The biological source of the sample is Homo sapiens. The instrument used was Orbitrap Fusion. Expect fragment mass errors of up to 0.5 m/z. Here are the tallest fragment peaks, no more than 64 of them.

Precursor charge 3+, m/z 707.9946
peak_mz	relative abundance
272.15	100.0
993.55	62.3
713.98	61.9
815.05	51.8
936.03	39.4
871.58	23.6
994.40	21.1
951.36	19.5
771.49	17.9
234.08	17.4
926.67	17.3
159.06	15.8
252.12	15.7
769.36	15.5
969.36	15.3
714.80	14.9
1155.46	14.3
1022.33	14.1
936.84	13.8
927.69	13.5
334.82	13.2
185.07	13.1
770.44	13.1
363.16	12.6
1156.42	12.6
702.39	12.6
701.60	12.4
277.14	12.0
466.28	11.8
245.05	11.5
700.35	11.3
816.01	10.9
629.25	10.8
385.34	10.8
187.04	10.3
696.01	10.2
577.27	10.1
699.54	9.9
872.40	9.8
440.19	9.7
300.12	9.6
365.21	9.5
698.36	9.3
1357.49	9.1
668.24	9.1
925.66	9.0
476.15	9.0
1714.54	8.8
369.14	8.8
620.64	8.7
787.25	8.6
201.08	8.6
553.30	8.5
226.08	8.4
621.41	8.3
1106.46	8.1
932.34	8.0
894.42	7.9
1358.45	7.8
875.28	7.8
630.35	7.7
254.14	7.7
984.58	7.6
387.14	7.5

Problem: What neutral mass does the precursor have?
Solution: A neutral mass of 2120.962 Da follows from (m/z − 1.00728) × 3.

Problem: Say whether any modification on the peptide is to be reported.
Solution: Yep: a heavy SILAC label on K1, a heavy SILAC label on R15 and a heavy SILAC label on R18.

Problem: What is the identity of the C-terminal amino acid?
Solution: Arginine, R.

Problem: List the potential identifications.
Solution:
1) K(+8)DELSDWSLAGEDDR(+10)DSR(+10) (very high)

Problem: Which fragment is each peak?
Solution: 159.06 (imm. W), 185.07 (y1), 234.08 (b2-H2O), 252.12 (b2), 254.14 (y2-H2O), 272.15 (y2), 277.14 (y4^2), 334.82 (y5^2), 363.16 (b3-H2O), 369.14 (y3-H2O), 385.34 (y10^3), 387.14 (y3), 553.30 (y4), 577.27 (y10^2 or b10^2), 620.64 (y11^2), 668.24 (y5), 713.98 (y12^2), 771.49 (y13^2), 815.05 (y14^2), 871.58 (y15^2), 894.42 (y7-H2O), 936.03 (y16^2), 951.36 (b8-H2O or y8-H2O), 969.36 (y8 or b8), 984.58 (y17-H2O^2), 993.55 (y17^2)

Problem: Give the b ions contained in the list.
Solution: b2.

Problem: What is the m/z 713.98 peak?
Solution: m/z 713.98 is identified as y12^2, representing the last 12 residues (WSLAGEDDRDSR), charge 2+.

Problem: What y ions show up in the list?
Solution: y1, y2, y3, y4, y5, y10, y11, y12, y13, y14, y15, y16 and y17.